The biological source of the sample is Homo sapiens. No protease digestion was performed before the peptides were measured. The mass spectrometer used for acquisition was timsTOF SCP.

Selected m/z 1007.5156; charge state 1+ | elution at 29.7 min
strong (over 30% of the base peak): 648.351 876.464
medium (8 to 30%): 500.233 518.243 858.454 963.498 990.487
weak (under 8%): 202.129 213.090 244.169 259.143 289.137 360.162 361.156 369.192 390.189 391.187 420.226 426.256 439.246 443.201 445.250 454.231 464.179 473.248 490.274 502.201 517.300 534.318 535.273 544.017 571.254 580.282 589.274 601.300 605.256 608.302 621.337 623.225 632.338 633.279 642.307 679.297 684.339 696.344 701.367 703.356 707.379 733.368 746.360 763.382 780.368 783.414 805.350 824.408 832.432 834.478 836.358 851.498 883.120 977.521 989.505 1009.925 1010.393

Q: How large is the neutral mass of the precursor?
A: A neutral mass of 1006.508 Da follows from (m/z − 1.00728) × 1.

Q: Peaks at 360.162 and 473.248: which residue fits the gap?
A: The two peaks differ by 113.086; this matches leucine or isoleucine (L/I), residue mass 113.084.

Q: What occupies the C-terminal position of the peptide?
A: It is methionine (M).

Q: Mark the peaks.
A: 360.162 -> b3 | 445.250 -> a4 | 473.248 -> b4 | 518.243 -> y4-NH3 | 535.273 -> y4 | 601.300 -> b5 | 648.351 -> y5 | 684.339 -> b6-H2O | 746.360 -> y6-NH3 | 763.382 -> y6 | 858.454 -> b7 | 876.464 -> y7 | 989.505 -> precursor-H2O | 990.487 -> precursor-NH3

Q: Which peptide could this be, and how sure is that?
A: MIDIQTRM
Conf.: 0.99

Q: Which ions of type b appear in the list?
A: b3, b4, b5 and b7.